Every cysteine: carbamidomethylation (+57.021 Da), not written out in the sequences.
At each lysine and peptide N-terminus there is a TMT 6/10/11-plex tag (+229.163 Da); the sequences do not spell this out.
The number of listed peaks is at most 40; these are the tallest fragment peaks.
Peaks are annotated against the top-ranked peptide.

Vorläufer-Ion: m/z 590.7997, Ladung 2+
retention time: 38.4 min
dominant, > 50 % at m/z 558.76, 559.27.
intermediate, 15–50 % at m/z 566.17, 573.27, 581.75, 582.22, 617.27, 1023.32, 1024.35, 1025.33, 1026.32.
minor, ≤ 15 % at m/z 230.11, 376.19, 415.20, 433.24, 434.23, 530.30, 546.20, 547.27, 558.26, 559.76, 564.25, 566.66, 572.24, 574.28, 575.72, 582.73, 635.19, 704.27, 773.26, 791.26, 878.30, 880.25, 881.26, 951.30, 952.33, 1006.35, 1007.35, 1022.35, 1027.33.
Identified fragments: y5 (564.25), y6 (635.19), y8 (880.25), b2 (415.20), b3 (546.20), b4 (617.27), b5 (704.27), b6 (791.26), b7 (878.30), b8 (1006.35), y4-H2O++ (230.11), b6-H2O (773.26), precursor-H2O++ (581.75), y8 isotope (881.26), b8 isotope (1007.35)
Shortlist:
* ANMASSSQR (very high)
Mods: only the fixed ones; Calculated monoisotopic mass: 1179.5869 Da; Precursor mass error: -1.7 ppm; Intensity explained: 27%; Bonds covered: 8 of 8; Source protein: Centrin-2 (CETN2, P41208); Location: 8-16; Organism: Homo sapiens

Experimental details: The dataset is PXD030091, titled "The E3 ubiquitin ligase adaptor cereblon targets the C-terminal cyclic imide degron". Organisms in this study: Homo sapiens and Bos taurus. Cleaved with trypsin. Mass spectrometer Orbitrap Fusion Lumos, fragmentation CID. Fragments were measured at unit resolution, so match them within 0.5 m/z.